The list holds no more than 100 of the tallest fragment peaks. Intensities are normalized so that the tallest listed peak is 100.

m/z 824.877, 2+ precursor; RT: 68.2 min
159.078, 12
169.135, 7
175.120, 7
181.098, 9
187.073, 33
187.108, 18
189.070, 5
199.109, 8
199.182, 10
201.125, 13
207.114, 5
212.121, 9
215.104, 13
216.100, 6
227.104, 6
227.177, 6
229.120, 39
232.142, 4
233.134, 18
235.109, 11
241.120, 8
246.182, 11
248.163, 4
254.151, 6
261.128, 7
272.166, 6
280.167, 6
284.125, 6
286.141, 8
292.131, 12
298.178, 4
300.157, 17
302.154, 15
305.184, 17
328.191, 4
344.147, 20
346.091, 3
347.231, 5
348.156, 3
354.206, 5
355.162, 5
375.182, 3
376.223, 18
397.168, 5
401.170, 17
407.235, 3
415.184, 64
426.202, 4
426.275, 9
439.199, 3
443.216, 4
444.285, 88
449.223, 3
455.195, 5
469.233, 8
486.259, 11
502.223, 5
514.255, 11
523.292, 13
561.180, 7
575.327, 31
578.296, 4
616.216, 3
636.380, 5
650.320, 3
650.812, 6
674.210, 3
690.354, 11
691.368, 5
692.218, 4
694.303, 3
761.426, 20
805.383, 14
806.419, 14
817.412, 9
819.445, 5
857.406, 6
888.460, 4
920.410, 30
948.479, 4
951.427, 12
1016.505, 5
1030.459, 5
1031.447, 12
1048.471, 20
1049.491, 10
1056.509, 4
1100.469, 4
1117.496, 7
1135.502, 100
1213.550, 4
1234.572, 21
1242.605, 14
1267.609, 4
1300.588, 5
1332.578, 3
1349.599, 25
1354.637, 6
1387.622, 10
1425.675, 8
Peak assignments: 246.182 = y2, 347.231 = y3, 444.285 = y4, 575.327 = y5, 690.354 = y6, 805.383 = y7, 920.410 = y8, 1048.471 = y9, 1135.502 = y10, 1234.572 = y11, 1349.599 = y12, 187.073 = b2, 300.157 = b3, 415.184 = b4, 514.255 = b5, 426.275 = y4-H2O, 1030.459 = y9-H2O, 1031.447 = y9-NH3, 1117.496 = y10-H2O, 1332.578 = y12-NH3, 159.078 = a2, 272.166 = a3, 486.259 = a5, 181.098 = int(PT-H2O), 187.108 = int(VS), 199.109 = int(PT), 201.125 = int(TV), 215.104 = int(DV), 216.100 = int(SQ), 229.120 = int(DI), 280.167 = int(PTV-H2O), 298.178 = int(PTV), 328.191 = int(IDV), 344.147 = int(DID), 346.091 = int(DDD), 443.216 = int(DIDV)
Best match: ADIDVSQDDDMPTVK
Estimated probability: 0.99
PTMs: none | Molecular formula: C67H109N17O29S | Theoretical neutral mass: 1647.7298 Da | Matched intensity: 60% | Bond coverage: 12 of 14 | Source protein: Gephyrin (BmGphn, A0A2Z6BY24) | Protein's organism: Bombyx mori | Observed mass: 1647.739 Da

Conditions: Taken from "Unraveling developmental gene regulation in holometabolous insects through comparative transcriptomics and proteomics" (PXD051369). Sample species: Bombyx mori. The sample: material: whole animal; time: egg, freshly laid (white); stage: egg. Digestion enzyme: trypsin. These are HCD spectra acquired on Orbitrap Exploris 480.